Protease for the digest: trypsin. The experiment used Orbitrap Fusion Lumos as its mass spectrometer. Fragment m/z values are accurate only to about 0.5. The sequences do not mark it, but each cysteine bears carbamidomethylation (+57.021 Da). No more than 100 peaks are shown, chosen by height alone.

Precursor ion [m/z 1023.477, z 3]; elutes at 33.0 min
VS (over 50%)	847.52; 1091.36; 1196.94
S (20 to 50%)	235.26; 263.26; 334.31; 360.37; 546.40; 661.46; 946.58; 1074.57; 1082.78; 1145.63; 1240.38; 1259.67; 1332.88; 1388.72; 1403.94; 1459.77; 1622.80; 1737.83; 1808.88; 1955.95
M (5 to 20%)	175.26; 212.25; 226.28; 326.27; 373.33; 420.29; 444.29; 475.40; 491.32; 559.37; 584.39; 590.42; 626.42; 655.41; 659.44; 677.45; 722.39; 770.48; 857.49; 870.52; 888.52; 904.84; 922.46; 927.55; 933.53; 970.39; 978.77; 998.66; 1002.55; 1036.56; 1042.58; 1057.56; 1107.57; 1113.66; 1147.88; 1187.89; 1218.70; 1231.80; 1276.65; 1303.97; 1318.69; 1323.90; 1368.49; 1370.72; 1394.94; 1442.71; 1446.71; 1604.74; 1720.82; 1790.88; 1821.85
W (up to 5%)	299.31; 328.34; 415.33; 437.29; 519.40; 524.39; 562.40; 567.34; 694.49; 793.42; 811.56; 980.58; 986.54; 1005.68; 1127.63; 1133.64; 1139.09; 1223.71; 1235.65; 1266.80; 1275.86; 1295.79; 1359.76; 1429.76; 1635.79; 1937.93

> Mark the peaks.
175.26 y_1 +R | 360.37 y_3 +GK | 475.40 y_4 +D | 546.40 y_5 +A | 661.46 y_6 +D | 847.52 y_7 +W | 946.58 y_8 +V | 1074.57 y_9 +Q | 1145.63 y_10 +A | 1259.67 y_11 +N | 1388.72 y_12 +E | 1459.77 y_13 +A | 1622.80 y_14 +Y | 1737.83 y_15 +D | 1808.88 y_16 +A | 1955.95 y_17 +F | 978.77 y_17++ | 1042.58 y_18++ +Q | 1091.36 y_19++ +P | 1147.88 y_20++ +N | 1196.94 y_21++ +P | 1240.38 y_22++ +S | 1275.86 y_23++ +A | 1303.97 y_24++ +G | 1332.88 y_25++ +G | 1368.49 y_26++ +A | 1403.94 y_27++ +A | 263.26 b_2 +YV | 334.31 b_3 +A | 519.40 b_6 +AGG | 590.42 b_7 +A | 677.45 b_8 +S | 888.52 b_10 +PN | 1113.66 b_12 +PQ | 1446.71 b_15 +FAD | 1057.56 y_9-NH3 | 1127.63 y_10-H2O | 1370.72 y_12-H2O | 1442.71 y_13-NH3 | 1720.82 y_15-NH3 | 1790.88 y_16-H2O | 1937.93 y_17-H2O | 1082.78 y_19-NH3++ | 1139.09 y_20-H2O++ | 1187.89 y_21-H2O++ | 1323.90 y_25-H2O++ | 444.29 b_5-H2O | 659.44 b_8-H2O | 870.52 b_10-H2O | 235.26 a_2 | 491.32 a_6 | 562.40 a_7

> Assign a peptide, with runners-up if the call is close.
YVAAGGASPNPQFADYAENAQVWDADGKR
Conf.: 99%
Could also be: none found